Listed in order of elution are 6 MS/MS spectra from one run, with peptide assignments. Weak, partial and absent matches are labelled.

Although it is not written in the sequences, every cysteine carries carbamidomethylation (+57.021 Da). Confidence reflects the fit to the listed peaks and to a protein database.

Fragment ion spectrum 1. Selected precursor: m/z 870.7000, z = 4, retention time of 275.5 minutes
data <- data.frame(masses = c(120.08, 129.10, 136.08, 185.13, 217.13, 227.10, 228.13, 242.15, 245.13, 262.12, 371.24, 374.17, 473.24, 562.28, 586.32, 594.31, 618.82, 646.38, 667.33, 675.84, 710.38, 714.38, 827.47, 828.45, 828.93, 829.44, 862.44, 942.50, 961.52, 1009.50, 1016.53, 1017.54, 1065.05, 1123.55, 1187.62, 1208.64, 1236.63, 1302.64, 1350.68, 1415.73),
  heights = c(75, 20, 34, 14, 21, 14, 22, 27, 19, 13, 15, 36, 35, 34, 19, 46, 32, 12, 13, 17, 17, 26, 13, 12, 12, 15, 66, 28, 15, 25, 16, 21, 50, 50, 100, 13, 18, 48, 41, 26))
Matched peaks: y(5) (646.38); y(8) (961.52); y(10) (1187.62); y(10)++ (594.31); y(11) (1302.64); y(12) (1415.73); y(14)++ (828.93); y(17)++ (1016.53); y(18)++ (1065.05); y(18)+++ (710.38); b(3) (371.24); b(8) (862.44); b(9) (1009.50); b(10) (1123.55); b(10)++ (562.28); b(11) (1236.63); b(11)++ (618.82); b(12) (1350.68); b(12)++ (675.84); y(1)-H2O (129.10); b(12)-NH3++ (667.33); a(11) (1208.64); int. PF-CO (217.13); int. PE (227.10); int. NL (228.13); int. LQ (242.15); int. PF (245.13); int. FN (262.12); int. PFE (374.17); int. PFEV (473.24); int. PFEVL (586.32); int. PFEVLQ (714.38); immonium F (120.08); immonium Y (136.08); y(14)++ 13C (829.44)
Sequence: LTRPGSSYFNLNPFEVLQIDPEVTDEEIKK selected as M+1 (0.90)
Mods: none | Share of listed intensity explained: 92%

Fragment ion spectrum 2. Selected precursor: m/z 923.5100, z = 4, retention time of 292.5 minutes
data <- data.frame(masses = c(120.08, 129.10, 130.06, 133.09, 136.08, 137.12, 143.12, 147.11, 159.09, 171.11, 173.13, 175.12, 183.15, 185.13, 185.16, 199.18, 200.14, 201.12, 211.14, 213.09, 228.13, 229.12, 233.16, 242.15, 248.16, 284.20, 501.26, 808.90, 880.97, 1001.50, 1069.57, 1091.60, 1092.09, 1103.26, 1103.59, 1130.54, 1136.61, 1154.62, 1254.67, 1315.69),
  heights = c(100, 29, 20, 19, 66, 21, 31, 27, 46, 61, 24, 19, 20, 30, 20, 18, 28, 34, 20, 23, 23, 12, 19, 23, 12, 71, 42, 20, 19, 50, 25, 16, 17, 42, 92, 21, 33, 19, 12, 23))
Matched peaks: y(1) (147.11); y(2) (248.16); y(8) (1001.50); y(8)++ (501.26); y(28)+++ (1069.57); y(29)+++ (1103.26); b(2) (171.11); b(3) (284.20); y(1)-H2O (129.10); a(2) (143.12); int. VT-CO (173.13); int. LP-CO (183.15); int. AL (185.13); int. VT (201.12); int. LP (211.14); int. DL (229.12); immonium F (120.08); immonium Y (136.08); y(29)+++ 13C (1103.59)
Sequence: VALVTFNSAAHNKPSLIRDLLDTVLPHLYNETK selected as M+1 (0.55)

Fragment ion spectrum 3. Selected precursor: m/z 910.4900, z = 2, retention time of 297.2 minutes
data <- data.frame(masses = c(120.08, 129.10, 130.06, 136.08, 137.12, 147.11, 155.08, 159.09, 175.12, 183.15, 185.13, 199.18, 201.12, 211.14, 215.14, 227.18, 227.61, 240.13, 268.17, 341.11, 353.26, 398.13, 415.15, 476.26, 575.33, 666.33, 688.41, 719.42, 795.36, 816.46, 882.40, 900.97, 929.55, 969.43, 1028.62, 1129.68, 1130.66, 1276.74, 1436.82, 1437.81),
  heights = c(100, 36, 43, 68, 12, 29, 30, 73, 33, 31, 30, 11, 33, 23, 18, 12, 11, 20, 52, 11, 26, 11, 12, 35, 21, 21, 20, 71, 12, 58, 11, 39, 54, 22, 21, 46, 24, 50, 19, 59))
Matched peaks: y(1) (175.12); y(4) (476.26); y(5) (575.33); y(6) (688.41); y(8) (929.55); y(9) (1028.62); y(10) (1129.68); y(11) (1276.74); immonium F (120.08)
Sequence: KN(+0.98)DGQFTVIQLVGMLR (0.75) / KNDGQ(+0.98)FTVIQLVGMLR (0.20)
The peaks do not settle the modification site.

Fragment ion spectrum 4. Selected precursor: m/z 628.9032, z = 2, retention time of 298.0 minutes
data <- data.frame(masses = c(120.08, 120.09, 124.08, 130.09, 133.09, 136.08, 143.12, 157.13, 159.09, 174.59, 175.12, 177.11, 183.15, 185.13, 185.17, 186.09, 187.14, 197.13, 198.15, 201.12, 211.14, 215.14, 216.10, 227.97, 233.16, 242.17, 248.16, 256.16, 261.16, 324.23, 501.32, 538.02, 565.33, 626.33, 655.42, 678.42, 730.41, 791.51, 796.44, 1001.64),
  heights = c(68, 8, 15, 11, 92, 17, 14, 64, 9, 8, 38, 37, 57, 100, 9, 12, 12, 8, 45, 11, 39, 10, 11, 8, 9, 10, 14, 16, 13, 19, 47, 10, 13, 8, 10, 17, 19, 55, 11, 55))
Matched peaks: y(2) (248.16); y(5) (565.33); y(6) (678.42); y(7) (791.51); y(9) (1001.64); y(9)++ (501.32); b(2) (185.13); b(3) (256.16); y(1)-NH3 (130.09); a(2) (157.13); int. PL-CO (183.15); int. VT (201.12); int. PL (211.14); int. PLL (324.23); int. PLLLAF (655.42); immonium F (120.08)
Sequence: ALAPLLLAFVTK (0.90)
Mods: none | Share of listed intensity explained: 58%

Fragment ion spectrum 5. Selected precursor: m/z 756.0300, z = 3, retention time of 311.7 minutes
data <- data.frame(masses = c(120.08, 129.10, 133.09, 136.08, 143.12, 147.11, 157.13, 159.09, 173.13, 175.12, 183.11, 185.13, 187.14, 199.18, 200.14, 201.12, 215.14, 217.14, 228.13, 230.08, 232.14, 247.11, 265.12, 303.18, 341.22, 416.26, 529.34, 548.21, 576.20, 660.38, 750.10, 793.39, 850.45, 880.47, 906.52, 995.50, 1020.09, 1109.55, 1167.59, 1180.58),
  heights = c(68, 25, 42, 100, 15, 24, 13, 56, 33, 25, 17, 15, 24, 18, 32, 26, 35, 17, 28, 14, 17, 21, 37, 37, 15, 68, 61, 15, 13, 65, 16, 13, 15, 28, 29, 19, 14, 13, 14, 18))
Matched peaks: y(1) (175.12); y(2) (232.14); y(3) (303.18); y(4) (416.26); y(5) (529.34); y(6) (660.38); y(8) (880.47); y(9) (995.50); y(10) (1109.55); y(11) (1180.58); b(4)-H2O (576.20); a(2) (265.12); int. LA-CO (157.13); int. LA (185.13); int. ND (230.08); immonium Y (136.08); immonium W (159.09)
Sequence: EYDWLQHLANDGYMLLAGR selected as M+1 (0.85)
Mods: none | Share of listed intensity explained: 52%

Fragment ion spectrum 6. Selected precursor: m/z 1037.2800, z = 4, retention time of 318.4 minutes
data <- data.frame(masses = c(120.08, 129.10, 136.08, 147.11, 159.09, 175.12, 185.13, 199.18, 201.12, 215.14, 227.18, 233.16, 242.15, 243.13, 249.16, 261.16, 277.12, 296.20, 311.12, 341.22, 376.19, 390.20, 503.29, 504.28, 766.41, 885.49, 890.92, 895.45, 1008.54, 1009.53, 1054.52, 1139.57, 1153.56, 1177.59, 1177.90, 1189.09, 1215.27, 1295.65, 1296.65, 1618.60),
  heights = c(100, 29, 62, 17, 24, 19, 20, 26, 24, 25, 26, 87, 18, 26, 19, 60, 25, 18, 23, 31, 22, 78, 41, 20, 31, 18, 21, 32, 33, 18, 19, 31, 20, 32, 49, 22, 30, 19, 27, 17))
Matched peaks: y(1) (175.12); y(4) (504.28); y(6) (766.41); y(7) (895.45); y(8) (1008.54); y(32)+++ (1153.56); y(36)+++ (1295.65); b(2) (261.16); b(3) (390.20); b(4) (503.29); a(2) (233.16); int. LA (185.13); int. LL-CO (199.18); int. IS (201.12); int. TL (215.14); int. LL (227.18); int. EL (243.13); int. FE (277.12); int. AGVI (341.22); immonium F (120.08); immonium Y (136.08)
Sequence: IFELLADAGVISHSASGGLDNETHFLNNTLLEYVDLTR selected as M+1 (0.55)

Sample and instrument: The analysed material came from Homo sapiens. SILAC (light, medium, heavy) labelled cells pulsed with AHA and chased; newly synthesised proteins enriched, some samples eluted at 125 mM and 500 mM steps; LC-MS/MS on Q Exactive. Experimental condition: material: cells. Enzyme: trypsin. Spectra were acquired by HCD fragmentation.